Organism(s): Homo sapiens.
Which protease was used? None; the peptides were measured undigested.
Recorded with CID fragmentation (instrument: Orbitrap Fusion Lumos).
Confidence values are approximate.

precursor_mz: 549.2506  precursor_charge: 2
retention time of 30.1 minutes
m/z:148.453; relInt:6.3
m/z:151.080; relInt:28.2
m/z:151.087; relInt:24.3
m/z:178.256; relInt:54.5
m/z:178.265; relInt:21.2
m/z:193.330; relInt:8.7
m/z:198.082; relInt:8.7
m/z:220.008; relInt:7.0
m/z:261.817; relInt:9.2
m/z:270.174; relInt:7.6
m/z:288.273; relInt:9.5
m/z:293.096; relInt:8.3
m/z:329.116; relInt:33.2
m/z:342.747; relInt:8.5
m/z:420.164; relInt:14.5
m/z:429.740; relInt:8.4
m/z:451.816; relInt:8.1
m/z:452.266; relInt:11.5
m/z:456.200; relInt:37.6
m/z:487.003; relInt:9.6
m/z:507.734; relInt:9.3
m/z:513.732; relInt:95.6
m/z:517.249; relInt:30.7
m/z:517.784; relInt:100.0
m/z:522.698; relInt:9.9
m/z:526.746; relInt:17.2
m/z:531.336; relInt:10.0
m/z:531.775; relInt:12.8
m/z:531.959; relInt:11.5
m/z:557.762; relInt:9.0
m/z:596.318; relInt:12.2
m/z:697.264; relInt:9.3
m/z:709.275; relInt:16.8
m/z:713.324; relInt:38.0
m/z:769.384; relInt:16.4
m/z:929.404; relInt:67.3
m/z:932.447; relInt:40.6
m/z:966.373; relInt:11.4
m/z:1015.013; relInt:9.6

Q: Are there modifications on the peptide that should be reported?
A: Yes, specifically oxidation on M9.

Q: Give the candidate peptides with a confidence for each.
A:
* APSEERVYM(+15.99): 0.99

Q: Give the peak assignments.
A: 151.09: b(2)-H2O; 329.12: y(2); 456.20: y(7)-H2O 2+; 513.73: y(8) 2+; 517.25: parent-CH4SO 2+; 713.32: y(5); 769.38: b(7); 929.40: y(7); 932.45: b(8)

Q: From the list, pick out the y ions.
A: y2, y5, y7 and y8.